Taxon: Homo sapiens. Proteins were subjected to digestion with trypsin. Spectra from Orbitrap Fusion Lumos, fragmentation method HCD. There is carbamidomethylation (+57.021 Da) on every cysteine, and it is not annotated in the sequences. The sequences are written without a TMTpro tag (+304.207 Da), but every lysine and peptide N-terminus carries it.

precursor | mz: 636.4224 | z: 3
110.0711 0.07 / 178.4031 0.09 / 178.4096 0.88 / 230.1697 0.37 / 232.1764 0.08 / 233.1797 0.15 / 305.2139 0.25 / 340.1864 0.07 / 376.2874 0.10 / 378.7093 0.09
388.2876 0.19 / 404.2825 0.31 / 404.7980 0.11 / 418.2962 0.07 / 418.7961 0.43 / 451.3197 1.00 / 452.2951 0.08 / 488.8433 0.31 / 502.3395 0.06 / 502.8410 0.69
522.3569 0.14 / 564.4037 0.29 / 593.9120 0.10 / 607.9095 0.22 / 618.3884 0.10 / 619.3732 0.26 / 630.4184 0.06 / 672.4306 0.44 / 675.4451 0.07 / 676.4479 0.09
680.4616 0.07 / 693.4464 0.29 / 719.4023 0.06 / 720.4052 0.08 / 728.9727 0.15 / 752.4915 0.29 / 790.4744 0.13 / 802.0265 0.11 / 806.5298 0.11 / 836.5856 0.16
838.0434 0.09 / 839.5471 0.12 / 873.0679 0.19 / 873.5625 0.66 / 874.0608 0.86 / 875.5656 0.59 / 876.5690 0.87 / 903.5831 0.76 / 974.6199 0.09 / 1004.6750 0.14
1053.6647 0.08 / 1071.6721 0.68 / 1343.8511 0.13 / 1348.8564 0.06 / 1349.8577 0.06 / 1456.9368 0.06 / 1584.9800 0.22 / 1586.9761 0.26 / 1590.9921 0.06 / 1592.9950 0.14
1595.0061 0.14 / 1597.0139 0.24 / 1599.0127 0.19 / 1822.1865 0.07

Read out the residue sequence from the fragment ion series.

The 3+ precursor ion, m/z 636.4224, has neutral mass 1906.245 Da.

Start at 19.018 (water plus a proton) and follow the y series from the C-terminus:
y1 451.3197: +432.3019 = K(+304.21)
y2 564.4037: +113.0840 = L/I
y3 693.4464: +129.0427 = E
y4 806.5298: +113.0834 = L/I
y5 903.5831: +97.0533 = P
y6 974.6199: +71.0368 = A
y7 1071.6721: +97.0522 = P
Subtract the last y ion from the whole peptide (MH+): 835.58 = a gap (could be K(+304.21) + V, after taking off the terminal +304.21, in either order)

The b-ion series, read from the N-terminus, with a start of 1.007 (one proton):
b1 404.2825: +403.2752 = V with the terminal +304.21
b2 836.5856: +432.3031 = K(+304.21)
b4 1004.6750: +168.0894 = a gap (could be A + P, in either order)
b? 1343.8511: +339.1761 = unidentified residues
b? 1456.9368: +113.0857 = L/I
Going from the last b ion to the whole peptide (MH+ minus water): 432.31 = K(+304.21)

The matched peptide is VKPAPLEIK, calculated mass 1906.244 Da. Caveat: nothing in these steps tells L from I.

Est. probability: 99%
Assigned peaks: y_1 = 451.3197; y_2 = 564.4037; y_3 = 693.4464; y_4 = 806.5298; y_5 = 903.5831; y_5^2+ = 452.2951; y_6 = 974.6199; y_7 = 1071.6721; y_8^2+ = 752.4915; b_1 = 404.2825; b_2 = 836.5856; b_2^2+ = 418.7961; b_4 = 1004.6750; b_4^2+ = 502.8410; b_6^2+ = 607.9095; b_7 = 1343.8511; b_7^2+ = 672.4306; b_8 = 1456.9368; b_8^2+ = 728.9727; y_7-H2O = 1053.6647; a_1 = 376.2874; prec-H2O^3+ = 630.4184; int(PLE) = 340.1864; intact tag = 305.2139